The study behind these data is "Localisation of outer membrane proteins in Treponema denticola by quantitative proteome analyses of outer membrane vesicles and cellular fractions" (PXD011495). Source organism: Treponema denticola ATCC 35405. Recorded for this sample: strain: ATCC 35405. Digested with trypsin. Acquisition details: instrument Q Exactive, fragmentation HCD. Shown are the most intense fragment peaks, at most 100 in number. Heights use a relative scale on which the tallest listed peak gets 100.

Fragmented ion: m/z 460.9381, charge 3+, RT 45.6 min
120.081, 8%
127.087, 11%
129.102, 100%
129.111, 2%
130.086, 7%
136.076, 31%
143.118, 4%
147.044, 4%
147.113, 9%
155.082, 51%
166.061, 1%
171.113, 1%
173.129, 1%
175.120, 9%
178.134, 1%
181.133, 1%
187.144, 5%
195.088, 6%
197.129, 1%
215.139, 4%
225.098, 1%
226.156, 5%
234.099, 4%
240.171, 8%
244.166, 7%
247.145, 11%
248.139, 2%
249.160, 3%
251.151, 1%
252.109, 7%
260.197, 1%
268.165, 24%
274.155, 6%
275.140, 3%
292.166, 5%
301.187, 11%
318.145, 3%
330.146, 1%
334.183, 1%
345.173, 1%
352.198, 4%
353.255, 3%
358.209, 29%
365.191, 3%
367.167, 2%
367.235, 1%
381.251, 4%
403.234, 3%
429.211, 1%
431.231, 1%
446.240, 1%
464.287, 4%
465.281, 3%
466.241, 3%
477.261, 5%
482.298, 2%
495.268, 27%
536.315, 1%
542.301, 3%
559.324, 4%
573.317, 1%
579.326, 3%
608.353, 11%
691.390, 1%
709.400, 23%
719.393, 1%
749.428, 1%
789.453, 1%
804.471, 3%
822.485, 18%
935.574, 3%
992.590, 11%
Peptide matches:
  KYPGILTIHGGPK: 99%
PTMs: none | Molecular formula: C65H105N17O16 | Monoisotopic mass: 1379.7925 Da | Intensity explained: 84% | Taxon: Treponema denticola | Residues whose order the peaks leave open: K1-Y2
Fragment matches: 129.10 y1-H2O; 155.08 int PG; 136.08 immonium Y; 358.21 y4; 495.27 y5; 268.17 int PGI; 709.40 y7; 822.49 y8; 608.35 y6; 301.19 y3; 992.59 y10; 127.09 int PG-CO; 147.11 y1; 244.17 y2; 252.11 int HGG; 130.09 y1-NH3; 274.16 b2-H2O; 195.09 int HG; 226.16 y2-H2O; 292.17 b2; 187.14 int LT-CO; 381.25 int PGIL; 215.14 int LT; 143.12 int GI-CO; 559.32 b5; 352.20 int TIH; 318.15 int YPG; 804.47 y8-H2O; 365.19 int IHGG; 275.14 b2-NH3; 542.30 b5-NH3; 465.28 int LTIH; 935.57 y9; 403.23 y8-NH3 2+; 248.14 y5 2+; 482.30 int PGILT; 691.39 y7-H2O; 446.24 b4; 171.11 int GI; 429.21 b4-NH3; 431.23 int YPGI; 197.13 int LT-H2O; 251.15 int IH; 536.32 y11-H2O 2+